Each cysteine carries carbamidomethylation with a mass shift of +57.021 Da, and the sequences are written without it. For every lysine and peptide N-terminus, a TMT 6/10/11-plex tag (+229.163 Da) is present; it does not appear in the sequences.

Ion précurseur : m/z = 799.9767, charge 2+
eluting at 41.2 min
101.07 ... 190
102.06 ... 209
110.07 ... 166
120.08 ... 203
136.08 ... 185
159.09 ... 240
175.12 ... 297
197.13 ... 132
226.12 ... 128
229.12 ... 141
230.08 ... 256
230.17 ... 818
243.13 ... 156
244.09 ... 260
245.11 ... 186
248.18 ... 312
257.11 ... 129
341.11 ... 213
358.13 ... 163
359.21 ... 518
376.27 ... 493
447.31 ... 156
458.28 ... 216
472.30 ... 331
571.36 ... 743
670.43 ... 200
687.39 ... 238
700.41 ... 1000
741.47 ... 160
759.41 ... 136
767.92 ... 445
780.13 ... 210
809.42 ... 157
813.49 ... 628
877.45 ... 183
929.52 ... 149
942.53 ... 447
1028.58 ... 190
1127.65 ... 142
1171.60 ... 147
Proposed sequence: EIVVAVAGATGAVGR - 0.99
Mods: only the fixed ones
Molecular formula: C67[13C]4H124N19[15N]O21
Monoisotopic mass: 1597.9354 Da
Error: +2.1 ppm
Intensity explained: 35%
Cleavages seen: 7 of 14
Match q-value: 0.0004
Source protein: Aspartate-semialdehyde dehydrogenase (asd, A0A6P1ZPW2)
Location: 5-19
Precursor neutral mass: 1597.939 Da
Peak assignments: 102.06 E immonium, 175.12 y1, 230.17 whole tag, 359.21 b1, 472.30 b2, 571.36 b3, 670.43 b4, 741.47 b5, 759.41 y9, 929.52 y11, 1028.58 y12, 1127.65 y13

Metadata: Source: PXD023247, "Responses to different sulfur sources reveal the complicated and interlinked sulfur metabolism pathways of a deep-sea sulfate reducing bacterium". Biological source: Oceanidesulfovibrio marinus. Experimental condition: run type: fraction series; strain: CS1; material: cells. Proteins were digested with trypsin. Acquisition: HCD on Q Exactive Plus.